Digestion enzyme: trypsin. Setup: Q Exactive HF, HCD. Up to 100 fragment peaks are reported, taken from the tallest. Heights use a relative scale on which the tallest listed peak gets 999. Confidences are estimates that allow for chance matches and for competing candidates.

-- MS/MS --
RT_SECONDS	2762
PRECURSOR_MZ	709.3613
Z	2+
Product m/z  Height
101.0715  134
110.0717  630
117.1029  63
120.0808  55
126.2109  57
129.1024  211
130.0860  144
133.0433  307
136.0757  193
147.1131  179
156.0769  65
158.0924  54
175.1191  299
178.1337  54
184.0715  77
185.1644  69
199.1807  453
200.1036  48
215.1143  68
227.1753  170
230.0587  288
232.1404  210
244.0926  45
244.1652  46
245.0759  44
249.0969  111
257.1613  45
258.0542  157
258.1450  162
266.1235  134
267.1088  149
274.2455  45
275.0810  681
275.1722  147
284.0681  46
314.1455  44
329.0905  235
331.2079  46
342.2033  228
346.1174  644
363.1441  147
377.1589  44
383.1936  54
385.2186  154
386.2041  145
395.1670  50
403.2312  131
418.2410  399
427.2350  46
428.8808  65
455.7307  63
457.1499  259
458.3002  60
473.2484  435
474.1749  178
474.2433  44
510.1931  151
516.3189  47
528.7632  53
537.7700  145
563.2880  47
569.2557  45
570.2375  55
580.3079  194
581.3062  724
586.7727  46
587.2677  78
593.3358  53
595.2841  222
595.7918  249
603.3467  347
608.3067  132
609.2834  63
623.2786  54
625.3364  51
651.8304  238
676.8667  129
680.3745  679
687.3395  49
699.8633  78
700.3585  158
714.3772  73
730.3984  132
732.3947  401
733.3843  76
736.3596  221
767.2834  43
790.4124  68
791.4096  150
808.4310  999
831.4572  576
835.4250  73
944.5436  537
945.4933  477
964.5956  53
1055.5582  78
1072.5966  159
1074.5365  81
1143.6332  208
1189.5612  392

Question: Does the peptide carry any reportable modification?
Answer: Yes; carbamidomethylation on C1.

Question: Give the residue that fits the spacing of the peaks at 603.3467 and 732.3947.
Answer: Subtraction gives 129.0480, which matches the residue mass of glutamate (E) (129.0426).

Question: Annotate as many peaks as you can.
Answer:
- y1, 147.11
- y2, 275.17
- y3, 403.23
- y4, 516.32
- y5, 603.35
- y6, 732.39
- y7, 831.46
- y8, 944.54
- y9, 1072.60
- y10, 1143.63
- b2, 275.08
- b3, 346.12
- b4, 474.17
- b5, 587.27
- y1-18, 129.10
- y1-17, 130.09
- y2-18, 257.16
- y2-17, 258.15
- y3-18, 385.22
- y3-17, 386.20
- y6-18, 714.38
- b2-17, 258.05
- b3-17, 329.09
- b4-17, 457.15
- b5-18, 569.26
- b5-17, 570.24
- a1, 133.04
- precursor-18^2, 700.36
- internal NAQ, 314.15
- immonium Q, 101.07

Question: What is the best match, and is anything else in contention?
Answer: C[+57.0215]NAQLVESLQQK (prob. 0.99)
Probably mixed in: LLDEHQVYSVGR/2 at m/z 708.37, with y1 175.12, b2 227.18, y2 232.14, y3 331.21, b3 342.20, y4 418.24, y5 581.31, b5 608.31, y6 680.37, b6 736.36, y7 808.43, y8 945.49, y9 1074.54, y10 1189.56